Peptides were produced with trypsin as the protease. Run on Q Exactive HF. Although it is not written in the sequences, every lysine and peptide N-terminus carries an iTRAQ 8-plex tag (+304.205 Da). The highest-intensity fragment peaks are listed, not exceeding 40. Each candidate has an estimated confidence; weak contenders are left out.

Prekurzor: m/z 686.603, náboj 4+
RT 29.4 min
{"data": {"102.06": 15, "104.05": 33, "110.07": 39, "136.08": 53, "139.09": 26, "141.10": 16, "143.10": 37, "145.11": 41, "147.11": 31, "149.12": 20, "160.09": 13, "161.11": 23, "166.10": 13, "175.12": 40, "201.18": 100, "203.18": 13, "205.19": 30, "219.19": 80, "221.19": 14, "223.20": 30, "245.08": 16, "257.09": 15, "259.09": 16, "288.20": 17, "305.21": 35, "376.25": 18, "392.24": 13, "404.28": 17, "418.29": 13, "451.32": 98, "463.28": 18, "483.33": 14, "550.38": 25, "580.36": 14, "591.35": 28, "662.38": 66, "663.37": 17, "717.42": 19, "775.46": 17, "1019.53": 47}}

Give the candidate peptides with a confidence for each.
SAQAIEDMVGYAQETQHEK (firm)

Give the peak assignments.
451.32: y1 +K | 580.36: y2 +E | 717.42: y3 +H | 392.24: b1 +S | 463.28: b2 +A | 662.38: b4 +QA | 775.46: b5 +I | 1019.53: b7 +ED | 102.06: immonium E | 104.05: immonium M | 110.07: immonium H | 136.08: immonium Y | 305.21: intact tag

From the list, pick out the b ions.
b1, b2, b4, b5 and b7.